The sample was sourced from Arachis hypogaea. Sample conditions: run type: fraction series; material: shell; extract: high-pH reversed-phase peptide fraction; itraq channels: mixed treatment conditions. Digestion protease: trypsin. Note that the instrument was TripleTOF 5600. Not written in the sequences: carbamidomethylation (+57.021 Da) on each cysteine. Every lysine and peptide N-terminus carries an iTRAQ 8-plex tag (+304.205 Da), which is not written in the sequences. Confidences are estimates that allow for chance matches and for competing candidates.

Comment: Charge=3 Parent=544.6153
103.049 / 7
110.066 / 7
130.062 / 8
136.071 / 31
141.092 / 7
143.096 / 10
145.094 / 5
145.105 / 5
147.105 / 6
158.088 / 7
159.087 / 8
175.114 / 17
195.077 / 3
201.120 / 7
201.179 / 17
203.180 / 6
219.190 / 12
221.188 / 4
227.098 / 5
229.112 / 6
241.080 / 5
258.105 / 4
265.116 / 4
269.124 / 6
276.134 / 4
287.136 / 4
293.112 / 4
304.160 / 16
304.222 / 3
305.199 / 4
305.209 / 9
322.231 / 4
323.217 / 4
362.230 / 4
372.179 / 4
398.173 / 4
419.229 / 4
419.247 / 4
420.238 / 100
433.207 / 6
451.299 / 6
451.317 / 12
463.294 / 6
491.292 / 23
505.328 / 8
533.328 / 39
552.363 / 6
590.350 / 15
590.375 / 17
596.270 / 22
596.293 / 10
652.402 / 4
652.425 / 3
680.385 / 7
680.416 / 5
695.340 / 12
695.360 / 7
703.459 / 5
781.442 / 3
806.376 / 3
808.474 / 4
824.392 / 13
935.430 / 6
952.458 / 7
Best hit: DIFQEVYEER
Certainty: very high
Competing matches: -
Mods: only the fixed ones | Formula: C66[13C]7H110N17[15N]O24 | Theoretical neutral mass: 1630.8146 Da | Precursor mass error: +5.8 ppm | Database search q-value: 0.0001 | Measured neutral mass: 1630.824 Da | Order not shown by the fragments: E9-R10
Peaks accounted for: 304.160 = y2; 433.207 = y3; 596.270 = y4; 695.340 = y5; 824.392 = y6; 952.458 = y7; 420.238 = b1; 533.328 = b2; 680.385 = b3; 287.136 = y2-NH3; 806.376 = y6-H2O; 935.430 = y7-NH3; 505.328 = a2; 652.402 = a3